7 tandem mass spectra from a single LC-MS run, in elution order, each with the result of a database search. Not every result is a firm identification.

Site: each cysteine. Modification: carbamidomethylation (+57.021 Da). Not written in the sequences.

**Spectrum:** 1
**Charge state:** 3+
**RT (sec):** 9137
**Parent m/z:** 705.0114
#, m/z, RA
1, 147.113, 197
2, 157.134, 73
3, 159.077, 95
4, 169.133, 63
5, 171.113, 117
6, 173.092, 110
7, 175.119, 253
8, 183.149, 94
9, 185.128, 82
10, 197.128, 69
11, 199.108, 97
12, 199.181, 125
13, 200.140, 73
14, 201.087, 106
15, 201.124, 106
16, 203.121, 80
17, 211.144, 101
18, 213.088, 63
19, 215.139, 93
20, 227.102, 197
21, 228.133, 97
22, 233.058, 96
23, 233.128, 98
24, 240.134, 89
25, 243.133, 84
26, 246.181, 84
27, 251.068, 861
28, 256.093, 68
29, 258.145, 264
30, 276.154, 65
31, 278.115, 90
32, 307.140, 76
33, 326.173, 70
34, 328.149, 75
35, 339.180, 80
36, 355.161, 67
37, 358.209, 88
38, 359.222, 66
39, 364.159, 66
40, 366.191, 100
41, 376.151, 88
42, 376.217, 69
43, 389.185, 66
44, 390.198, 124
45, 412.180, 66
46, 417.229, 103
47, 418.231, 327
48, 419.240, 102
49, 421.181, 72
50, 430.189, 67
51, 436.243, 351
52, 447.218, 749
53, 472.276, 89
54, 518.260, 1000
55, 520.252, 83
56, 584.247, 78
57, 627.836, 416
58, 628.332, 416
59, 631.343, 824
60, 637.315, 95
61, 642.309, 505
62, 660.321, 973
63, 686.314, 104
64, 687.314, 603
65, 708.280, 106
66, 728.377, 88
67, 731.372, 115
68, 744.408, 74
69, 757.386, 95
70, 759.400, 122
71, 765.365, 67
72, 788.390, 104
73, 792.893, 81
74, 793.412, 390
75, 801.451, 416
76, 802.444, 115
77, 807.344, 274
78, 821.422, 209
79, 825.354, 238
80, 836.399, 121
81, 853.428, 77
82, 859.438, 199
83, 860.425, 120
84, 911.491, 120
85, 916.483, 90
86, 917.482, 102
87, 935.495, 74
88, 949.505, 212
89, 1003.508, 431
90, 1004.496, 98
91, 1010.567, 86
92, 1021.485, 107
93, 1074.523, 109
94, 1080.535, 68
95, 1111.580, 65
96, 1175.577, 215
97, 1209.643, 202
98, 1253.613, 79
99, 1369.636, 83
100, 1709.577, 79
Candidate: [+43.0058]-AYGGGYGGVLTASDGLLAGNEK (99%)
Precursor error: +0.0 ppm; Source protein: Keratin, type I cytoskeletal 19 (KRT19, P08727)
Assigned peaks: y5 518.260 | y6 631.343 | y4 447.218 | y10 1003.508 | y8 801.451 | b9-H2O 807.344 | y2-H2O 258.145 | b9 825.354 | y12 1175.577 | y1 147.113 | y3 390.198 | b11-H2O 1021.485 | b8-H2O 708.280 | y9+i 917.482 | y9 916.483 | b2 278.115 | a3 307.140 | y4-NH3 430.189 | y2 276.154

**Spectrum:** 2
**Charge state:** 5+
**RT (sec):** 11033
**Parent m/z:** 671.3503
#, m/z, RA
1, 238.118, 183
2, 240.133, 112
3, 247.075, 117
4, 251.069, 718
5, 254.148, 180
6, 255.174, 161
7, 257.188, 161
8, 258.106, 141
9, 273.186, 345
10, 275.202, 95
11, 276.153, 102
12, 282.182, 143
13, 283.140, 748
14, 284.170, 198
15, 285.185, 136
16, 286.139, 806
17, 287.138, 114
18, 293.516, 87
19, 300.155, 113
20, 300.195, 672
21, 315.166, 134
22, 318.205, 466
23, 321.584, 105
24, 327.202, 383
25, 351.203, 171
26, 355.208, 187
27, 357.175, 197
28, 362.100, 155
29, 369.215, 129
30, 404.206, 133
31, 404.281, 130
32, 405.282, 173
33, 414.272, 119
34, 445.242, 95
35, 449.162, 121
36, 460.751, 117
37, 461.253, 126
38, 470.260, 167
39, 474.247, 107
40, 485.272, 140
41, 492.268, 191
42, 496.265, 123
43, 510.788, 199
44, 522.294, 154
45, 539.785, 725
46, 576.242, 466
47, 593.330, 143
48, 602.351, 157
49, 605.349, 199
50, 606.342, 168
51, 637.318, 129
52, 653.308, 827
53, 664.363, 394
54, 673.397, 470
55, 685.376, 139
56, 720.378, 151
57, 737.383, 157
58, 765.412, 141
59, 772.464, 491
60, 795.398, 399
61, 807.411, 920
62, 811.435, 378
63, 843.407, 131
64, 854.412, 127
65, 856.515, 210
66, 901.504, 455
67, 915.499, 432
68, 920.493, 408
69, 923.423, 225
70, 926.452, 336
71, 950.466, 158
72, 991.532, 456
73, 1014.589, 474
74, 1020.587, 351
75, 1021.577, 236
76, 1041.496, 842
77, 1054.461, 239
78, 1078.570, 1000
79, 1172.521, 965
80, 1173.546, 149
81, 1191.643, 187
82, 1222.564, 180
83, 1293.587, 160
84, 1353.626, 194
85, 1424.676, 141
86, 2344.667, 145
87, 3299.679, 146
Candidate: [+43.0058]-GKKVADALTNAVAHVDDMPNALSALSDLHAHK (90%)
Precursor error: +4.7 ppm; Source protein: Hemoglobin subunit alpha (HBA1, P69905)
Assigned peaks: y10 1078.570 | y7 807.411 | int. VAD 286.139 | int. PNA 283.140 | y10²⁺ 539.785 | y9 991.532 | y8 920.493 | y5 605.349 | y2 284.170 | int. VADA 357.175 | y4 492.268 | y11 1191.643 | y3 355.208 | b12²⁺ 606.342 | y14²⁺ 737.383 | int. DDM 362.100 | y6 720.378 | int. ADA 258.106 | y7²⁺ 404.206 | y8²⁺+i 461.253 | y9²⁺ 496.265 | y8²⁺ 460.751 | int. DAL 300.155

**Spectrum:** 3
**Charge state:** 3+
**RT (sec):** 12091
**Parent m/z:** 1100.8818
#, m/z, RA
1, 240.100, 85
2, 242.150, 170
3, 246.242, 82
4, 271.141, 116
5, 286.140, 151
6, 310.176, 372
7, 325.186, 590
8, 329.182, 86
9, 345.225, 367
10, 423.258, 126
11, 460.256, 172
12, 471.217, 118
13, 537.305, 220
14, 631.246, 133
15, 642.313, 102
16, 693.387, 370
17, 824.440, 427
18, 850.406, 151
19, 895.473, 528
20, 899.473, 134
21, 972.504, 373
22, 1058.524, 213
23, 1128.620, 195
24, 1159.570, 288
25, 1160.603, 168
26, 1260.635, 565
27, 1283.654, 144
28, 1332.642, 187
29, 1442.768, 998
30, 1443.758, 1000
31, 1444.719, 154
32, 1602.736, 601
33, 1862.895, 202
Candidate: AVTSEALKDPDVCTDPVQLTTYAMGVNIYK isolated at M+1 (90%)
Source protein: Large ribosomal subunit protein mL54 (MRPL54, Q6P161)
Assigned peaks: b15 1602.736 | int. PVQ 325.186 | y11 1260.635 | y8 895.473 | y7 824.440 | y2 310.176 | y6 693.387 | y10 1159.570 | y4 537.305 | y9 1058.524 | b25²⁺ 1332.642 | int. QL 242.150 | b16²⁺ 850.406 | y3 423.258 | int. GVN 271.141

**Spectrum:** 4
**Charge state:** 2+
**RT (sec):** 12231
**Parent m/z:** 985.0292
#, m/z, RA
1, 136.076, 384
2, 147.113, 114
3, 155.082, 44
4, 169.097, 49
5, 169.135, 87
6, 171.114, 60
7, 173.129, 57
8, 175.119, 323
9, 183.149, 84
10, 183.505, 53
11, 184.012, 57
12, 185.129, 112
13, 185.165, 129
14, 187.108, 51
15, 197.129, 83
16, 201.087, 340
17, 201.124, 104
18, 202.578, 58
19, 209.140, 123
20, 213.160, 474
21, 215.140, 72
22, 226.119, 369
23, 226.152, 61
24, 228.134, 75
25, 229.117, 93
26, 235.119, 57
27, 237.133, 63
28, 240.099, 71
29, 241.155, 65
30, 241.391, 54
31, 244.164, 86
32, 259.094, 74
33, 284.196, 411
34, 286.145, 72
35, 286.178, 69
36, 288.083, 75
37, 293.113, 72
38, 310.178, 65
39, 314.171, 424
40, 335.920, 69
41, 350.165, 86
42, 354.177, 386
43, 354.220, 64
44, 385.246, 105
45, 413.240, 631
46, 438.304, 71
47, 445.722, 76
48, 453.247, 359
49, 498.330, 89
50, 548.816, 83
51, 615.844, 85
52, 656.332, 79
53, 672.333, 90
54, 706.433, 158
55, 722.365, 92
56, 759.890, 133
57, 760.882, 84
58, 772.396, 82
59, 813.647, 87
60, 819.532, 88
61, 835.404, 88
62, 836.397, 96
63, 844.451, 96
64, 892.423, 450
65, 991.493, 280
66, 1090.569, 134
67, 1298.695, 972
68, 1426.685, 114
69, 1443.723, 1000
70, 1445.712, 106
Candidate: VLAEIPQQVVGYFNTYK (99%)
Precursor error: +4.2 ppm; Source protein: Copine-3 (CPNE3, O75131)
Assigned peaks: y12 1443.723 | b4 413.240 | b2 213.160 | y7 892.423 | int. LAE 314.171 | b3 284.196 | int. PQQ 354.177 | immonium Y 136.076 | int. PQQV 453.247 | y8 991.493 | y9 1090.569 | a2 185.165 | y12-NH3 1426.685 | y1 147.113 | a4 385.246 | y12²⁺ 722.365 | y5 672.333 | y6 835.404 | y2 310.178

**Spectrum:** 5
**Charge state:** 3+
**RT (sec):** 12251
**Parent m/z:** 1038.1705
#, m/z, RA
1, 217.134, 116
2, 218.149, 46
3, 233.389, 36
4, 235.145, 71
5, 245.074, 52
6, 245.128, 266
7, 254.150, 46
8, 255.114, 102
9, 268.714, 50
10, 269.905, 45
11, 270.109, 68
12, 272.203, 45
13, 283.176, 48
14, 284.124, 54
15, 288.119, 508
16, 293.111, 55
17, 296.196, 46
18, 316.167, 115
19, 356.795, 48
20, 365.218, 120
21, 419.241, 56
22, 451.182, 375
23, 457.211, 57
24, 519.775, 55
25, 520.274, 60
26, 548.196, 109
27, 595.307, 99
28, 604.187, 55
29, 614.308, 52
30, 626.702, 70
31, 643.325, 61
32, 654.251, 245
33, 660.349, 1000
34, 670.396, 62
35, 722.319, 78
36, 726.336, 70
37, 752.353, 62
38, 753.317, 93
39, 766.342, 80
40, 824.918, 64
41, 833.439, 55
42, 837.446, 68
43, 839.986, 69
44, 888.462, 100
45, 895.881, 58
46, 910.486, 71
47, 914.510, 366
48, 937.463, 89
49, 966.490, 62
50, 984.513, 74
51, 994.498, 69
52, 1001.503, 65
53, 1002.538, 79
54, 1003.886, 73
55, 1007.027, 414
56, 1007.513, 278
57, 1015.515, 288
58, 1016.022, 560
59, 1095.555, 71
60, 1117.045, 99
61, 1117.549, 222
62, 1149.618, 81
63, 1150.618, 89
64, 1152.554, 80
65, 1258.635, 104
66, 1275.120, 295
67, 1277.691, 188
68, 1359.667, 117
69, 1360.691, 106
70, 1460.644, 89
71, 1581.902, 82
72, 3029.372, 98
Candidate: SAEYIPFAPGDYDVNITYGGAHIPGSPFR isolated at M+1 (85%)
Source protein: Filamin-B (FLNB, O75369)
Assigned peaks: y6 660.349 | b3 288.119 | b4 451.182 | b24²⁺ 1275.120 | y4-NH3²⁺ 245.128 | y21²⁺+i 1117.549 | y13 1359.667 | int. PFA 316.167 | int. PGDYD 548.196 | y12 1258.635 | y21²⁺ 1117.045 | y22²⁺ 1152.554 | y8 910.486 | y11 1095.555 | b3-H2O 270.109 | y6-NH3 643.325 | y10²⁺+i 520.274 | y3 419.241 | y10²⁺ 519.775

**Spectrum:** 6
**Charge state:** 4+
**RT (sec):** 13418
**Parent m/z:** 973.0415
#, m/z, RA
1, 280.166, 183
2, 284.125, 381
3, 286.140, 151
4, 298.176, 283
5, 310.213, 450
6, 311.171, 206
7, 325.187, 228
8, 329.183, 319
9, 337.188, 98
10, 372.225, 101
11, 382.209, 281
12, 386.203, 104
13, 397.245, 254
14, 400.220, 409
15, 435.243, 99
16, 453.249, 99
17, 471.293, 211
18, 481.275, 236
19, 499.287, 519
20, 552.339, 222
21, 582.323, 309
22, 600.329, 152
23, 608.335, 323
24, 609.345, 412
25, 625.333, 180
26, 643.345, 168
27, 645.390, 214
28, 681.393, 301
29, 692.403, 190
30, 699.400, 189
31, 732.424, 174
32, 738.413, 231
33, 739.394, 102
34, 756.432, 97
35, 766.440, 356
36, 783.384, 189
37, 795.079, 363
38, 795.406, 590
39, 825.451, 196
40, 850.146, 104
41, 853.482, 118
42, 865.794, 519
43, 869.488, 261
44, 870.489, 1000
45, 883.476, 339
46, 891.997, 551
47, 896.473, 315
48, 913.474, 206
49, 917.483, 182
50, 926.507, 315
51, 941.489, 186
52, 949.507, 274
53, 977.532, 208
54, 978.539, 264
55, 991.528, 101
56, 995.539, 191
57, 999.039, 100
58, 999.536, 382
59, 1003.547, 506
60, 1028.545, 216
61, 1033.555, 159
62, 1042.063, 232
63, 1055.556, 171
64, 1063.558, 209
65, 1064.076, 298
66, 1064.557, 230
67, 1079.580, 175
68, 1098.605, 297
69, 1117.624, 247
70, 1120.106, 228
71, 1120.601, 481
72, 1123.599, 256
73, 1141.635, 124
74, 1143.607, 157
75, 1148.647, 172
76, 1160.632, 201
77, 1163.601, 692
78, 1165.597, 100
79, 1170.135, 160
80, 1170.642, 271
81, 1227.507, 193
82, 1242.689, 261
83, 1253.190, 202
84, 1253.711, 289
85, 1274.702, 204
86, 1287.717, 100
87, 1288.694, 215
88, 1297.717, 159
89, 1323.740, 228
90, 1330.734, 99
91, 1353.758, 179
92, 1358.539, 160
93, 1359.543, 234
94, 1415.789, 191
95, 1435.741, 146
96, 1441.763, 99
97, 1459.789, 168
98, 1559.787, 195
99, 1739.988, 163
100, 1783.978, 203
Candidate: GGITAVTVNQSLLSPLVLEVDPNIQAVRTQ[+0.9840]EKEQIK (80%)
Assigned peaks: y15²⁺ 891.997 | b6 499.287 | y19²⁺+i 1120.601 | int. PLV 310.213 | b5 400.220 | y15-NH3²⁺ 883.476 | b4 329.183 | b7-H2O 582.323 | b8-H2O 681.393 | int. LSP 298.176 | b5-H2O 382.209 | y16²⁺ 949.507 | y10-NH3 1242.689 | b12-H2O 1123.599 | int. SPLV 397.245 | b6-H2O 481.275 | int. PNI 325.187 | y19²⁺ 1120.106 | b14-H2O 1323.740 | int. PLVLE 552.339 | b11 1028.545 | y5 645.390 | a6 471.293 | y18²⁺ 1063.558 | b4-H2O 311.171 | y22²⁺ 1274.702 | y9 1160.632 | b8 699.400 | b10 941.489 | int. LSP-H2O 280.166 | y9-NH3 1143.607 | b7 600.329 | b12 1141.635 | y22³⁺ 850.146 | int. KEQ 386.203 | a5 372.225 | y17²⁺ 999.039 | y12-NH3 1441.763 | int. PNIQ 453.249 | y11 1330.734 | y6-H2O 756.432

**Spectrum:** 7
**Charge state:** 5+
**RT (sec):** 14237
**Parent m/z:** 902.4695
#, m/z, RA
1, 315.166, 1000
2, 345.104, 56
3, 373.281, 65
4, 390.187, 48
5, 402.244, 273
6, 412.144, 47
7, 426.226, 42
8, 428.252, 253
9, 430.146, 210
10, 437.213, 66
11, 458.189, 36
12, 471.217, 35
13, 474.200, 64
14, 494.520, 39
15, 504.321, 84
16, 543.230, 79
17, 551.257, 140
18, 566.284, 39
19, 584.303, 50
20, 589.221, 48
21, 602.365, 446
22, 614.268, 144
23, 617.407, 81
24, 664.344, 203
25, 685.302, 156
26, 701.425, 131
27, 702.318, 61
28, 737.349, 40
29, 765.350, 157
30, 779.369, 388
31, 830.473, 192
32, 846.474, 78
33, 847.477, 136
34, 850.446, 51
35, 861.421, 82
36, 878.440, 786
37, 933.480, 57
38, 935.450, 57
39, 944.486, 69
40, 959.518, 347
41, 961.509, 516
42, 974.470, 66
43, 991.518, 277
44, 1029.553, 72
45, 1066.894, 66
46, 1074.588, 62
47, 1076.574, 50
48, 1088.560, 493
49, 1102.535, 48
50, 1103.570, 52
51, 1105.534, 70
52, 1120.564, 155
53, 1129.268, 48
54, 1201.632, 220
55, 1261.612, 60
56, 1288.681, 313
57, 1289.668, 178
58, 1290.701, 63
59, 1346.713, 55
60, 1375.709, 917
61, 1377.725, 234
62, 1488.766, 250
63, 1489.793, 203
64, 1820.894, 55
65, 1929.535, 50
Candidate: DHSKAEDEWKAQVARGRQEAERKNSLISSLEEEVSILNR (90%)
Precursor error: +6.8 ppm; Source protein: Nuclear mitotic apparatus protein 1 (NUMA1, Q14980)
Assigned peaks: int. NSL 315.166 | y12 1375.709 | y9 1088.560 | y5 602.365 | y8 959.518 | y11 1288.681 | y3 402.244 | int. NSLI 428.252 | y13 1488.766 | y10 1201.632 | y7 830.473 | y6 701.425 | b17-NH3²⁺ 974.470 | b19-H2O²⁺ 1102.535 | int. QEAE 458.189

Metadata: Sample from Homo sapiens. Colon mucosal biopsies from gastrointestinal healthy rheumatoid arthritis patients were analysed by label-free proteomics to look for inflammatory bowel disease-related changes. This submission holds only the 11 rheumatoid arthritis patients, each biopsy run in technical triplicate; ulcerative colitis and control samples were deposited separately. Experimental condition: material: colon mucosa biopsy; clinical group: rheumatoid arthritis, gastrointestinal healthy; method: label-free LC-MS/MS, Q Exactive Plus, positive DDA. Fragmentation used: HCD.